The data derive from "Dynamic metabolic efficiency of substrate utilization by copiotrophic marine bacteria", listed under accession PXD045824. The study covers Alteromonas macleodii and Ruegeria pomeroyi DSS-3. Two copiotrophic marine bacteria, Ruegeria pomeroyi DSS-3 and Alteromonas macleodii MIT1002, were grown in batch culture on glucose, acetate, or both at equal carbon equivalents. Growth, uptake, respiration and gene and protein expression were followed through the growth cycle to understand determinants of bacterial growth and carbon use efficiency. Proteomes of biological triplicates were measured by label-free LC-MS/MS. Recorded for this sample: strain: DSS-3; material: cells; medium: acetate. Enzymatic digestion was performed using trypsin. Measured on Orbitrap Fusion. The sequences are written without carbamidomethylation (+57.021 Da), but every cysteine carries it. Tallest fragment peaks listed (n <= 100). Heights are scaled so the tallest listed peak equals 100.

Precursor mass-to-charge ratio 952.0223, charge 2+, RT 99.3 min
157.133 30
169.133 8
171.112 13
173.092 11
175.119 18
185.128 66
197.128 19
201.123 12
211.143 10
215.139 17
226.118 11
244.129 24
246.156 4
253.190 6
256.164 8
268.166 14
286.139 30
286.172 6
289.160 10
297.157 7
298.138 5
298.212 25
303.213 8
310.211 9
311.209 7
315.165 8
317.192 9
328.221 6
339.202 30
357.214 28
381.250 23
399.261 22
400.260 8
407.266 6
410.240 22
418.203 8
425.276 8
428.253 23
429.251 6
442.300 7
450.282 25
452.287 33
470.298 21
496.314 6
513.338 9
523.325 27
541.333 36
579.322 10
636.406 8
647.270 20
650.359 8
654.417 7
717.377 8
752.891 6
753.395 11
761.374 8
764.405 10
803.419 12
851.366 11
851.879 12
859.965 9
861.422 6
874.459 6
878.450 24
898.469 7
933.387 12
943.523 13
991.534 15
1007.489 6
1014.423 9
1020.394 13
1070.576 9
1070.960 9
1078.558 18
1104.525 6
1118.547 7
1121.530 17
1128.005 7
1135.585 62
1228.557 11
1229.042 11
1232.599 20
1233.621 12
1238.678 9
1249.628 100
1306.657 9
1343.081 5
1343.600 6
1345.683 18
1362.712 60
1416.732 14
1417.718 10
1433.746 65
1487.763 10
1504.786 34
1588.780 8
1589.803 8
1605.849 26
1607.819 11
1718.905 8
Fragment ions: 303.21 [y2 +RK], 450.28 [y3 +F], 579.32 [y4 +E], 650.36 [y5 +A], 764.41 [y6 +N], 878.45 [y7 +N], 991.53 [y8 +L], 1078.56 [y9 +S], 1135.59 [y10 +G], 1249.63 [y11 +N], 1362.71 [y12 +L], 1433.75 [y13 +A], 717.38 [y13(2+)], 1504.79 [y14 +A], 752.89 [y14(2+)], 1605.85 [y15 +T], 803.42 [y15(2+)], 1718.91 [y16 +L], 859.97 [y16(2+)], 185.13 [b2 +AL], 298.21 [b3 +L], 399.26 [b4 +T], 470.30 [b5 +A], 541.33 [b6 +A], 654.42 [b7 +L], 861.42 [y7-NH3], 1118.55 [y10-NH3], 1232.60 [y11-NH3], 1345.68 [y12-NH3], 1416.73 [y13-NH3], 1487.76 [y14-NH3], 381.25 [b4-H2O], 452.29 [b5-H2O], 523.33 [b6-H2O], 636.41 [b7-H2O], 157.13 [a2], 442.30 [a5], 513.34 [a6], 173.09 [TA internal], 197.13 [LT-H2O internal], 201.12 [SL internal], 215.14 [LT internal], 226.12 [TAA-H2O internal], 244.13 [TAA internal], 256.16 [AAL internal], 297.16 [SLN-H2O internal], 310.21 [LLT-H2O internal], 315.17 [SLN internal], 328.22 [LLT internal], 357.21 [LTAA internal], 753.40 [y14(2+) 13C]
Sequence: ALLTAALNGSLNNAEFRK
Match probability: 99%
Molecular formula: C83H139N25O26
Calculated mass: 1902.0323 Da
Precursor mass error: -1.2 ppm
Explained intensity: 67%
Backbone bonds with an ion: 15 of 17
Source protein: Phosphoenolpyruvate carboxykinase (ATP) (pckA, Q5LVJ2)
Taxon: Ruegeria pomeroyi
Neutral mass: 1902.030 Da
Stretches of unproven order: A1-L2, R17-K18